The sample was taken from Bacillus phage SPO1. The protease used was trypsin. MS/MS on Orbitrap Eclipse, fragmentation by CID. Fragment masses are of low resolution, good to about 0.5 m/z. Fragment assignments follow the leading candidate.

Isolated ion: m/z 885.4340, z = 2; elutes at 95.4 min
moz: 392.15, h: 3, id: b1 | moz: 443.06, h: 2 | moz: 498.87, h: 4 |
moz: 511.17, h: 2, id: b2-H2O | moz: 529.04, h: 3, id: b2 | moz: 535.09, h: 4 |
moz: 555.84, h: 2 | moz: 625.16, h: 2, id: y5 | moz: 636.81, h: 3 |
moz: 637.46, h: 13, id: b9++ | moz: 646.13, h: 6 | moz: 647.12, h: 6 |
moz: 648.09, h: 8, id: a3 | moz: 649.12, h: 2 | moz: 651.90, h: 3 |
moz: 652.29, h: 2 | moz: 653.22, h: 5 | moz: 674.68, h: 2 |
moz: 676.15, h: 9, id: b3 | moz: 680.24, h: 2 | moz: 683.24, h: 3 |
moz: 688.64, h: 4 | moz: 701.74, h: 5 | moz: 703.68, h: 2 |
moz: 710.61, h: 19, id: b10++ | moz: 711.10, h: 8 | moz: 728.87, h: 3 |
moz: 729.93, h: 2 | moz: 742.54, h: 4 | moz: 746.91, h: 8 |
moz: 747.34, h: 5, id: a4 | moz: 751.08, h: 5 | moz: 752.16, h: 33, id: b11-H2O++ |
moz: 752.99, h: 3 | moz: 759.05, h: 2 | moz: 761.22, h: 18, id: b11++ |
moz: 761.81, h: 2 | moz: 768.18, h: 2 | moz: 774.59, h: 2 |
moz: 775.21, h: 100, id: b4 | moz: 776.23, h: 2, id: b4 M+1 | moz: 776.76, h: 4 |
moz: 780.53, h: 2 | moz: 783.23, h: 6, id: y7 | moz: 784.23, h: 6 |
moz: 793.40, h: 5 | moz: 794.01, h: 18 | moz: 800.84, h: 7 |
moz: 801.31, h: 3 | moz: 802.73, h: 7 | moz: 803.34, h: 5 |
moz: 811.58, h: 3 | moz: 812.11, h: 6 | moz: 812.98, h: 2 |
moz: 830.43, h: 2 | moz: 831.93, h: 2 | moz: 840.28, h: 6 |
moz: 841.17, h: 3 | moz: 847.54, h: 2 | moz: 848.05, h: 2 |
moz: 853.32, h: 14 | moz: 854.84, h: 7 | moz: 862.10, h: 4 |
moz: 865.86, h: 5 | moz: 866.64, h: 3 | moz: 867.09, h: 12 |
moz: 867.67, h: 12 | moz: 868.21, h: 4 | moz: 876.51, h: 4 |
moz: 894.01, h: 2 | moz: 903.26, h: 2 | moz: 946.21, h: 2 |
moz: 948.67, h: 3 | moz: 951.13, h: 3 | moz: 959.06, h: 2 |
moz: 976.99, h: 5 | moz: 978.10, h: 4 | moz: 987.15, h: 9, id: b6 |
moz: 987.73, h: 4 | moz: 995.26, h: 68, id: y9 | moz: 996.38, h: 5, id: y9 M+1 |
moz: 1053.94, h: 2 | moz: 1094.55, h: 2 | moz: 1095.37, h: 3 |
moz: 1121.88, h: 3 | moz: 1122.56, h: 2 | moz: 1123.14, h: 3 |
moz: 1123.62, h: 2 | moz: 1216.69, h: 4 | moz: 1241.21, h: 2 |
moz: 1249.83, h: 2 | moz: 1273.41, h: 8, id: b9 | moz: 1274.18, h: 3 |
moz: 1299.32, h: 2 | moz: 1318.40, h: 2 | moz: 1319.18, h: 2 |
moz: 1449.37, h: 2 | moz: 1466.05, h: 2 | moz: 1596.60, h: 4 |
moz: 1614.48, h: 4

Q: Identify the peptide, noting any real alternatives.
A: (+304.21)-SHFVPDTGQFTTE, 0.99

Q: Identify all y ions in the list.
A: y5, y7 and y9.

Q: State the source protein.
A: Tail sheath protein (9.1, B6V2P4), residues 557 to 569.

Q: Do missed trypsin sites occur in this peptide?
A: Zero.